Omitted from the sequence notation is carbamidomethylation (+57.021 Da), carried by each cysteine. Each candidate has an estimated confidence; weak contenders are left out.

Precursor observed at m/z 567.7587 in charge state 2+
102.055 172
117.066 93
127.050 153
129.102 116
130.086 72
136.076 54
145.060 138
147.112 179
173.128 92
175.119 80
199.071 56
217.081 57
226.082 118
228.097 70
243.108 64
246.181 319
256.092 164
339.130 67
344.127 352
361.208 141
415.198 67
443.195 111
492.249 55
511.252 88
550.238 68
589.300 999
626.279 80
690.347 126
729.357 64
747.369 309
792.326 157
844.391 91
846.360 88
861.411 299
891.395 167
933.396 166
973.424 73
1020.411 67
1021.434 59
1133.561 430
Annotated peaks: 589.300 is y5 | 344.127 is int PMD | 246.181 is y2 | 747.369 is y7 | 861.411 is y8 | 147.112 is y1 | 102.055 is imm. E | 256.092 is b3-H2O | 127.050 is b2-H2O | 361.208 is y3 | 145.060 is b2 | 690.347 is y6 | 129.102 is y1-H2O | 443.195 is int PMDV | 117.066 is a2 | 844.391 is y8-NH3 | 973.424 is y9-NH3 | 130.086 is y1-NH3 | 729.357 is y7-H2O | 217.081 is int SE | 199.071 is int SE-H2O | 492.249 is y4
Ranked matches:
1) GSENGTPMDVK	very strong
Modifications: none
Molecular formula: C45H75N13O19S
Monoisotopic mass: 1133.5023 Da
Precursor mass error: +0.5 ppm
Explained intensity: 68%
Cleavages seen: 9 of 10
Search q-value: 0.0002
Order taken from the database: G1-S2

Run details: The enzyme used for digestion was trypsin. Data acquired on Orbitrap Fusion Lumos.